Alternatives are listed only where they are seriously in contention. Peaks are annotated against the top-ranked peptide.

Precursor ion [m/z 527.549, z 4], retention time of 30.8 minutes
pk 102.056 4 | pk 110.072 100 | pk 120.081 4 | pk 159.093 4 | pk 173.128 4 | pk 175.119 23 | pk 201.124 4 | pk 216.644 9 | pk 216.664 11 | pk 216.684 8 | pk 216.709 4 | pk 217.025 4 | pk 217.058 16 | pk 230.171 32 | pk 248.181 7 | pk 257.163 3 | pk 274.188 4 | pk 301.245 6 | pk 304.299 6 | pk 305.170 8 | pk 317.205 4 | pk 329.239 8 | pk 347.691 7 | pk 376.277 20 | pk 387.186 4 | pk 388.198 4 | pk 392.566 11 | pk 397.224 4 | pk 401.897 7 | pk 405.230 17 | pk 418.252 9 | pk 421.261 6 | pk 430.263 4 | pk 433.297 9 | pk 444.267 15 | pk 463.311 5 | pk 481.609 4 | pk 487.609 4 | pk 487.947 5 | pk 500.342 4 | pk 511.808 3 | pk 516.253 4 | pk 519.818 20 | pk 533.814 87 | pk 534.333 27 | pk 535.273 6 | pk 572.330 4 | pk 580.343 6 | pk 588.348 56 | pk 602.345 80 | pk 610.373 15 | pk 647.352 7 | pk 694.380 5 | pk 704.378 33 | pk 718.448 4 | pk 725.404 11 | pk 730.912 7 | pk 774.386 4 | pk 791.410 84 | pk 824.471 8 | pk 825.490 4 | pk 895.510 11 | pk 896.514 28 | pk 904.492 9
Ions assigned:
102.056	imm E
110.072	imm H
173.128	internal-LS-CO
175.119	y1
201.124	internal-LS
230.171	cleaved tag
257.163	y2-NH3
274.188	y2
317.205	b1
387.186	internal-SGLE
388.198	y3-NH3
401.897	b9+++
405.230	y3
418.252	b2
421.261	b6++
487.609	b12+++
487.947	b12+++ iso1
516.253	y4-H2O
533.814	b8++
572.330	b4
602.345	b9++
647.352	y5
704.378	y6
730.912	b12++
774.386	y7-NH3
791.410	y7
824.471	b6-NH3
904.492	y8
Peptide call: [+229.1629]-STPGLRPQHLSGLEMVR
Confidence: firm
Other contenders: -
Chemical formula: C88[13C]4H156N27[15N]O26S
Matched intensity: 60%
Cleavages seen: 12 of 16
Organism: Rattus norvegicus
Order not shown by the fragments: P3-G4, L5-R6, P7-Q8, L13-E14

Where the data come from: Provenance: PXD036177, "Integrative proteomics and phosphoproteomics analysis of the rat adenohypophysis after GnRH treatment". Sample organism: Rattus norvegicus. The sample: material: adenohypophysis; multiplexed conditions: negative control and GnRH (gonadorelin) treated. Digestion protease: trypsin. Fragment spectra were generated by HCD and measured on Q Exactive HF.